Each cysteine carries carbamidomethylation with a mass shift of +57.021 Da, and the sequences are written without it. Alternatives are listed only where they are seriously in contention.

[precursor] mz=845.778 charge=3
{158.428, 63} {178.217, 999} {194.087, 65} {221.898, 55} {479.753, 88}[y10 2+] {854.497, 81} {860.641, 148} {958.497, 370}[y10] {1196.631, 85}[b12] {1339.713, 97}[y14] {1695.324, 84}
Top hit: LK(gg)VAPGPSSGSTPGQVPGSSALSSPR
Assignment confidence: 0.60

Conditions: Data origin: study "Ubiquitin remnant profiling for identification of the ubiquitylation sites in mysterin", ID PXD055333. Sample origin: Homo sapiens. Sample details: strain: HEK293T; material: cells; genotype: mysterin RING finger mutant (H4014N) overexpression; extract: K-ε-GG ubiquitin remnant peptide enrichment. Protein cleavage by trypsin. The peptide ions were fragmented by HCD; the mass spectrometer was Orbitrap Fusion Lumos.